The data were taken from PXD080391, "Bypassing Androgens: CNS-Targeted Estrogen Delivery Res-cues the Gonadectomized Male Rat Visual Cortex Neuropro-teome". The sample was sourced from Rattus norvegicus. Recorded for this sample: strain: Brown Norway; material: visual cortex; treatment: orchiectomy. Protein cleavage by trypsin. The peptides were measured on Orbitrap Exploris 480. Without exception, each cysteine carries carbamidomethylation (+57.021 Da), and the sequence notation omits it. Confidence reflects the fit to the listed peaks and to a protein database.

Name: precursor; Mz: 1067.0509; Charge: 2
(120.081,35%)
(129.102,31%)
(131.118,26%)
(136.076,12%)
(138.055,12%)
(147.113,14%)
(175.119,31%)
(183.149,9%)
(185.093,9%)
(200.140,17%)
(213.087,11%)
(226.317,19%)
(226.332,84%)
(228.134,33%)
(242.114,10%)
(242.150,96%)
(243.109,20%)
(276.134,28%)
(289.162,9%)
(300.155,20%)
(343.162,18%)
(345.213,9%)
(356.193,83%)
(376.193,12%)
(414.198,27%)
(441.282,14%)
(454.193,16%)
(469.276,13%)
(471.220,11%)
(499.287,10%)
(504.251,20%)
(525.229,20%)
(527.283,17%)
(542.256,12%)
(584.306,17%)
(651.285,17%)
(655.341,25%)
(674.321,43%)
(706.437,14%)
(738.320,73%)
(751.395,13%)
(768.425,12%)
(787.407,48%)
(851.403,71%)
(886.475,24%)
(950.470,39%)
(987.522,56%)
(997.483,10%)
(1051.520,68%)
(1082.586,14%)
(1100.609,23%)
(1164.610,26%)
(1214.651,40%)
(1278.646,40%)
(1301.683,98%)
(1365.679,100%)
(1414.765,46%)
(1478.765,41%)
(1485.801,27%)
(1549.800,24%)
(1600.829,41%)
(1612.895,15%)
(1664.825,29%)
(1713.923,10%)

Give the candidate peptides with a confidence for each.
LQNLDALSNLTVLSM[Oxidation]QSNR (confidence 99%)

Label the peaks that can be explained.
y1 175.12, y2 289.16, y3 376.19, y4 504.25, y5 651.29, y6 738.32, y7 851.40, y8 950.47, y9 1051.52, y10 1164.61, y11 1278.65, y12 1365.68, y13 1478.77, y14 1549.80, y15 1664.83, b2 242.15, b3 356.19, b4 469.28, b5 584.31, b6 655.34, b7 768.43, b10 1082.59, y6-CH4SO 674.32, y7-CH4SO 787.41, y8-CH4SO 886.48, y9-CH4SO 987.52, y10-CH4SO 1100.61, y11-CH4SO 1214.65, y12-CH4SO 1301.68, y13-CH4SO 1414.77, y14-CH4SO 1485.80, y15-CH4SO 1600.83, y16-CH4SO 1713.92, b7-NH3 751.40, a4 441.28, int(NL-CO) 200.14, int(NL) 228.13, int(QN) 243.11, int(LDA) 300.16, int(NLD) 343.16, int(NLDA) 414.20, int(QNLD) 471.22

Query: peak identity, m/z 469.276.
The peak at m/z 469.276 is assigned to b4, which represents the first 4 residues (LQNL), charge 1+.

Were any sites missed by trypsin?
None present.

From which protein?
Protein phosphatase 1 regulatory subunit 7 (Ppp1r7, Q5HZV9), residues 223 to 241 (shared; other genes: 1).

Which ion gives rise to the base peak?
Ion: y12. m/z: 1365.679. Corresponds to the last 12 residues (SNLTVLSMQSNR), charge 1+.